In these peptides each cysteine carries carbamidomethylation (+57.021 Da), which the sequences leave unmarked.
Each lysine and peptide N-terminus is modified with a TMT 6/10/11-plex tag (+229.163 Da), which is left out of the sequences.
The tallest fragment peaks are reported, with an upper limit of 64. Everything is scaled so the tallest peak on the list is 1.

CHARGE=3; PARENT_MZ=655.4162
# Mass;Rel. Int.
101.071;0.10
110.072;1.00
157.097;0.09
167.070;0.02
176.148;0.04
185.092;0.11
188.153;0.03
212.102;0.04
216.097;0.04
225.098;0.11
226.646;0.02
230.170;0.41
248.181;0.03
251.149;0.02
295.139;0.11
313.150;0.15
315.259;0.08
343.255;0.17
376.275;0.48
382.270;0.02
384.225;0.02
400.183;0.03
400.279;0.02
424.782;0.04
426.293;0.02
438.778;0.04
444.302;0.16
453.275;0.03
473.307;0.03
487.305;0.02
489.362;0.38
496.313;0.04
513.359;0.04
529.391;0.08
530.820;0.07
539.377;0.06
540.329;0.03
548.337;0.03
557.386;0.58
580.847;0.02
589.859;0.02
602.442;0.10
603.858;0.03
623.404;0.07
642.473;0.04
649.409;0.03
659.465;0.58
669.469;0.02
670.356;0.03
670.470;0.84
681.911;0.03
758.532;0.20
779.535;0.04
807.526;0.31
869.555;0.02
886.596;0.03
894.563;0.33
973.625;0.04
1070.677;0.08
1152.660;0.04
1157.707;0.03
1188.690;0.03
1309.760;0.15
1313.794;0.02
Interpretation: ITLLHSPSQVGLLK (confidence 0.99)
Chemical formula: C85[13C]8H160N20[15N]2O23 | Monoisotopic mass: 1963.2236 Da | Mass error: +1.6 ppm | Intensity explained: 90% | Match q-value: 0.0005 | Protein: FRAS1-related extracellular matrix protein 1 (FREM1, Q5H8C1) | Species: Homo sapiens | Order not fixed by the main ion series: none
Fragment matches: 376.275 y1; 489.362 y2; 602.442 y3; 659.465 y4; 758.532 y5; 886.596 y6; 973.625 y7; 1070.677 y8; 1157.707 y9; 343.255 b1; 444.302 b2; 557.386 b3; 670.470 b4; 807.526 b5; 894.563 b6; 496.313 b7++; 603.858 b9++; 681.911 b11++; 869.555 y6-NH3; 426.293 b2-H2O; 539.377 b3-H2O; 438.778 b6-H2O++; 487.305 b7-H2O++; 530.820 b8-H2O++; 1188.690 b9-H2O; 315.259 a1; 529.391 a3; 642.473 a4; 779.535 a5; 649.409 prec-H2O+++; 157.097 VG internal; 185.092 SP internal; 216.097 SQ internal; 225.098 HS internal; 251.149 LH internal; 295.139 PSQ-H2O internal; 313.150 PSQ internal; 400.183 SPSQ internal; 101.071 imm(Q); 110.072 imm(H); 230.170 whole tag

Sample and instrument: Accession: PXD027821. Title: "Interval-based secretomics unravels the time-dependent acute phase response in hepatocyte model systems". The sample is from Homo sapiens. The sample: material: secretome (cell culture supernatant). The peptides come from proteins digested with trypsin. The mass spectrometer used for acquisition was Q Exactive.